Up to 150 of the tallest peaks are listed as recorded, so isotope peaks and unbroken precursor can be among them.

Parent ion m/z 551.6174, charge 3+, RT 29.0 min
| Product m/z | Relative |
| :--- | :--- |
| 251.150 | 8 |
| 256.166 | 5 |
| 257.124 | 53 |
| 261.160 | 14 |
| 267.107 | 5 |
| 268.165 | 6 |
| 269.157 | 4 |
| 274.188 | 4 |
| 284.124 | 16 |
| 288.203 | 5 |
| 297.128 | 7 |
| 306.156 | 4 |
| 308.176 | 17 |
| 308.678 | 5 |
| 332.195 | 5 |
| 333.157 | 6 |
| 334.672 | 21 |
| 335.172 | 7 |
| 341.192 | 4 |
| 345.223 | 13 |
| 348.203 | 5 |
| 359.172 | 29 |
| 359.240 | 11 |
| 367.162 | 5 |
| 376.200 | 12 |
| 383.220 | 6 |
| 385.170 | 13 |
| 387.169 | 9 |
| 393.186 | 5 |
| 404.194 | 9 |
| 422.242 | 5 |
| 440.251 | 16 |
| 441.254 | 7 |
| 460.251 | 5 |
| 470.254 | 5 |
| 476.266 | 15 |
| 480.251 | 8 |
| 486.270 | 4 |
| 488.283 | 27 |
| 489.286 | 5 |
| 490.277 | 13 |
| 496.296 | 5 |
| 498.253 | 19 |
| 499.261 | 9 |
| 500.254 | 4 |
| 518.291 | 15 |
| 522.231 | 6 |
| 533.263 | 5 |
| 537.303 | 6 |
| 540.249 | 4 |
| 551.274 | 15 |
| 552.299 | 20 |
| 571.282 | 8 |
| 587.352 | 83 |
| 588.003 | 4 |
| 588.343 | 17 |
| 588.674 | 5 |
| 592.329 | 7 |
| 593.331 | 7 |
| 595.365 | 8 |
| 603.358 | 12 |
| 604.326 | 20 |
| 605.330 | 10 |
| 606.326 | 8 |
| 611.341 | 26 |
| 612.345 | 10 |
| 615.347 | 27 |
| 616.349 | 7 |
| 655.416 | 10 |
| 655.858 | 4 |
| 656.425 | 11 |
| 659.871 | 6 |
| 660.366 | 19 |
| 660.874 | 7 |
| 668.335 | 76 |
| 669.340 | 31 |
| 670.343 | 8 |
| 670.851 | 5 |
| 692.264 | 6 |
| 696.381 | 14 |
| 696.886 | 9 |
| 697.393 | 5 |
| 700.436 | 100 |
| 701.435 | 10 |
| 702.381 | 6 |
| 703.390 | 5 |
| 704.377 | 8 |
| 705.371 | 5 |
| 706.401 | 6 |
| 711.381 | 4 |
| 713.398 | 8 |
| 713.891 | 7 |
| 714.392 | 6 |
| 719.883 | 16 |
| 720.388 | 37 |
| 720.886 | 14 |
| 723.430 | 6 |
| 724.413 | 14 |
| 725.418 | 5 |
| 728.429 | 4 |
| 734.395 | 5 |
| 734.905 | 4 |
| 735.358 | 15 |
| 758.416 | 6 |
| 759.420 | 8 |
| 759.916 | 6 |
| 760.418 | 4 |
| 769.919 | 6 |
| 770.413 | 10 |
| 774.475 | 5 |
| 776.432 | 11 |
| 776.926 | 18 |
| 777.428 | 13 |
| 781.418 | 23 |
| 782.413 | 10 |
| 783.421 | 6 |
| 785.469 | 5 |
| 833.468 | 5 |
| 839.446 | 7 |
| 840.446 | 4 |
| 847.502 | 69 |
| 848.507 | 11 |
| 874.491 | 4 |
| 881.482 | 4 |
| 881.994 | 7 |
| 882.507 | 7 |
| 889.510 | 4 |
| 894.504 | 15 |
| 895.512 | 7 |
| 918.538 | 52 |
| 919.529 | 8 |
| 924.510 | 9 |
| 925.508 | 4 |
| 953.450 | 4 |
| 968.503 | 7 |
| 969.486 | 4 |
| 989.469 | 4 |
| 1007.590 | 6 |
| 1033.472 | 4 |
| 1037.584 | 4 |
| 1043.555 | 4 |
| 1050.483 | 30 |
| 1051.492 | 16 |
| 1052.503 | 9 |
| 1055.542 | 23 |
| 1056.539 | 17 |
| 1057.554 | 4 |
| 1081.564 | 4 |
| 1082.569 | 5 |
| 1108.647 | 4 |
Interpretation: LAAPHIPSMMQMAVR
Certainty: probable
Error: -3.4 ppm
Share of listed intensity explained: 10%
Cleavages seen: 9 of 14
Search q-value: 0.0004
Protein's organism: Myxococcus xanthus
Neutral mass: 1651.830 Da
Annotation:
256.166 b3
274.188 y2
345.223 y3
476.266 y4
490.277 b5
603.358 b6
604.326 y5
605.330 y5 M+1
735.358 y6
953.450 y8
1033.472 y9-NH3
1050.483 y9
1051.492 y9 M+1
1052.503 y9 M+2

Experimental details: Taxon: Myxococcus xanthus DK 1622. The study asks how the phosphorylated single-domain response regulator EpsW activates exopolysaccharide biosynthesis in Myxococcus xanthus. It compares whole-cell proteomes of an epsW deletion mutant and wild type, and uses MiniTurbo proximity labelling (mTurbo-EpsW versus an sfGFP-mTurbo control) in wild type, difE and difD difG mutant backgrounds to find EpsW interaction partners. Sample details: strain: DK1622 background; material: cells. Peptides were generated by digestion with trypsin. Spectra were recorded on Orbitrap Exploris 480 using HCD fragmentation.